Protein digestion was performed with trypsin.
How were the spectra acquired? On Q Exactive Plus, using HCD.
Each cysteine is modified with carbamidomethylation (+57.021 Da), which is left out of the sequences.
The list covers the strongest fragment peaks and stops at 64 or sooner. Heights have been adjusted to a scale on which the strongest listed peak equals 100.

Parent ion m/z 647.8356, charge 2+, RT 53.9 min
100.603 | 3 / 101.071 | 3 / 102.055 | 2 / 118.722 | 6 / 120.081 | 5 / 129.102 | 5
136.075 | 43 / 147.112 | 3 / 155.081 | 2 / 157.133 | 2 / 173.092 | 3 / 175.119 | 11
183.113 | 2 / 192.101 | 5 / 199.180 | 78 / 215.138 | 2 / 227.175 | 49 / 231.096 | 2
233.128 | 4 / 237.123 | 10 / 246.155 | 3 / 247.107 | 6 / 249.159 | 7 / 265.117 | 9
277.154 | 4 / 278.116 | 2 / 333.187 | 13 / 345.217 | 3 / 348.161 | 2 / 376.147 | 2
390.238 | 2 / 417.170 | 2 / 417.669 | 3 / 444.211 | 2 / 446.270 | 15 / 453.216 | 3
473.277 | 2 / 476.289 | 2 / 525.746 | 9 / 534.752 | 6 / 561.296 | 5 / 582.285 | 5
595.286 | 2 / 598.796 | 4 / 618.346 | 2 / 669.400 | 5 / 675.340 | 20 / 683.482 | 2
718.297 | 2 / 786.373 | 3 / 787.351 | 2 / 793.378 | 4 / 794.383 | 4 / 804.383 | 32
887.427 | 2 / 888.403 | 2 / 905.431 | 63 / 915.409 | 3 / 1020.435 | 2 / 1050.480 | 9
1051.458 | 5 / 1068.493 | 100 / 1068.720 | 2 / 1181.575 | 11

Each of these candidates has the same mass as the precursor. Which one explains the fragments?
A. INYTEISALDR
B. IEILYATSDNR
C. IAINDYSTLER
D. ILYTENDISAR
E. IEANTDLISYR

D fits best.

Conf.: high, 99%
Fragment annotation: immonium E (102.055), immonium Y (136.075), y1 (175.119), a2 (199.180), b2 (227.175), internal TE (231.096), internal YT-CO (237.123), y2 (246.155), internal YT-H2O (247.107), internal LY-CO (249.159), internal YT (265.117), internal LY (277.154), y3 (333.187), b3 (390.238), y8-H2O^2 (444.211), y4 (446.270), y8^2 (453.216), b4-H2O (473.277), y9-H2O^2 (525.746), y9^2 (534.752), y5 (561.296), y10-H2O^2 (582.285), y6 (675.340), y7-H2O (786.373), y7-NH3 (787.351), y7 (804.383), y8-H2O (887.427), y8-NH3 (888.403), y8 (905.431), y9-H2O (1050.480), y9-NH3 (1051.458), y9 (1068.493), y10 (1181.575)